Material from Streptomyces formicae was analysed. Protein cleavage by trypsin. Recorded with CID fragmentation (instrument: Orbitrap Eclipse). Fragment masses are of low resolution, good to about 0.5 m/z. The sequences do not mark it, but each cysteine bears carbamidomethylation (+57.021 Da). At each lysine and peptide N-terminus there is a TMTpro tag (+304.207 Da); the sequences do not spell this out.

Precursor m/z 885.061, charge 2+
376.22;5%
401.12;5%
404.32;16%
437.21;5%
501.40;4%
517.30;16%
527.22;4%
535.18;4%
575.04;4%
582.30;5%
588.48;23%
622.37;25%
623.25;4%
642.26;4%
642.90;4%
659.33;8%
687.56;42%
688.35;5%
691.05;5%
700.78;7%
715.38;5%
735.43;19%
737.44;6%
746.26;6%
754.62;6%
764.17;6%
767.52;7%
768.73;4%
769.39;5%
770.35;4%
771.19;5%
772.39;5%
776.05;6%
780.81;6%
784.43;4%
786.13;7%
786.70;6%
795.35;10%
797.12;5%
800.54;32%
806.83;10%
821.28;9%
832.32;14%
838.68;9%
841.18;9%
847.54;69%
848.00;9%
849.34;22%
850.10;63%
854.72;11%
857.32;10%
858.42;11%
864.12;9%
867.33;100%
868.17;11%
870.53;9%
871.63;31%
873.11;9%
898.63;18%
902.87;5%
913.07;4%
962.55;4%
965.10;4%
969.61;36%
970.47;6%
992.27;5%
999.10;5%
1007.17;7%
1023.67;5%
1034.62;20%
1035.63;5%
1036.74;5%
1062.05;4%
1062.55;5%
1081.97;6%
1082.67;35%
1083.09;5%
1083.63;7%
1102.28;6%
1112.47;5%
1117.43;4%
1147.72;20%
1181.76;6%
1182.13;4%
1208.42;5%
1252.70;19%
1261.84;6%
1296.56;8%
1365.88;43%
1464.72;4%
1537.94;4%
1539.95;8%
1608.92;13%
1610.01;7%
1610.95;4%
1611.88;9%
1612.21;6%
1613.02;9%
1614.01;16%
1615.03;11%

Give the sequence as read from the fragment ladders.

The neutral mass is 1768.107 Da for the 2+ precursor at m/z 885.061.

The y ions, taken from the C-terminus, build up from water plus a proton (19.018):
y ion 622.37: +603.35 = a stretch that the mass alone does not identify
y ion 735.43: +113.06 = L/I
y ion 898.63: +163.20 = Y
y ion 969.61: +70.98 = A
y ion 1082.67: +113.06 = L/I
y ion 1181.76: +99.09 = V
y ion 1252.70: +70.94 = A
y ion 1365.88: +113.18 = L/I
Step from the last y ion to MH+: 403.23 = V with the terminal +304.21

b series (read from the N-terminus; start 1.007, a proton):
b1 404.32: +403.31 = V with the terminal +304.21
b2 517.30: +112.98 = L/I
b3 588.48: +71.18 = A
b4 687.56: +99.08 = V
b5 800.54: +112.98 = L/I
b6 871.63: +71.09 = A
b7 1034.62: +162.99 = Y
b8 1147.72: +113.10 = L/I
b9 1261.84: +114.12 = N
What remains between the final b ion and the whole peptide (MH+, less water)? 489.26 = a gap that fits G + K(+304.21) (order open)

That gives VLAVLAYLN[gap 489.26]; these steps do not settle the rest. Each L may be isoleucine.

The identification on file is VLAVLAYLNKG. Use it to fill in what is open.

Gap 489.26 -> K[+304.2071]G (489.324)
Whole peptide: calculated 1768.111 Da, measured 1768.107.

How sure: very strong
Peaks accounted for: 622.37 (y3); 735.43 (y4); 898.63 (y5); 969.61 (y6); 1082.67 (y7); 1181.76 (y8); 1252.70 (y9); 1365.88 (y10); 404.32 (b1); 517.30 (b2); 588.48 (b3); 687.56 (b4); 800.54 (b5); 871.63 (b6); 1034.62 (b7); 1147.72 (b8); 1261.84 (b9); 847.54 (b10²⁺); 376.22 (a1); 623.25 (y3 M+1); 970.47 (y6 M+1); 1035.63 (b7 M+1)